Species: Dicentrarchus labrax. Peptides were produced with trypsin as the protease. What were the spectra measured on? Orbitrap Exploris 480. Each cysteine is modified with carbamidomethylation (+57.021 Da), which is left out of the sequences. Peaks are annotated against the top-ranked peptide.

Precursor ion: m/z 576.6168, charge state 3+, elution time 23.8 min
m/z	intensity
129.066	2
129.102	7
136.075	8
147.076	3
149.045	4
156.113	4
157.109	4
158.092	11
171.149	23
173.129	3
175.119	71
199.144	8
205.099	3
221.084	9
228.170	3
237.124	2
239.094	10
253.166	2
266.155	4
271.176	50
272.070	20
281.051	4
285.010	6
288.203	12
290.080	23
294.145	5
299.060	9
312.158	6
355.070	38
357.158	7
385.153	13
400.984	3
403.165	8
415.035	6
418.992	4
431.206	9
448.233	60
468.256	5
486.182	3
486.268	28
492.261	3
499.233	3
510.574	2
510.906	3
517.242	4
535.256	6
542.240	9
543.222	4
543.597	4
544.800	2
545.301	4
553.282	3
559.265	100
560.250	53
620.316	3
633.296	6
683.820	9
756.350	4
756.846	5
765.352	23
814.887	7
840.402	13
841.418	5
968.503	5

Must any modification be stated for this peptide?
No.

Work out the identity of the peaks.
175.12 [y1+ +R]; 492.26 [y4+ +MVS]; 620.32 [y5+ +Q]; 840.40 [y7+ +GY]; 968.50 [y8+ +K]; 553.28 [y9++ +H]; 633.30 [y10++ +C]; 683.82 [y11++ +T]; 765.35 [y12++ +Y]; 510.57 [y12+++]; 814.89 [y13++ +V]; 543.60 [y13+++]; 199.14 [b2+ +VV]; 157.11 [y1-H2O+]; 158.09 [y1-NH3+]; 756.35 [y12-H2O++]; 756.85 [y12-NH3++]; 171.15 [a2+]; 136.08 [imm(Y)]; 510.91 [y12+++ isotope]

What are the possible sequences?
VVYTCHKGYQMVSR
ID confidence: 99%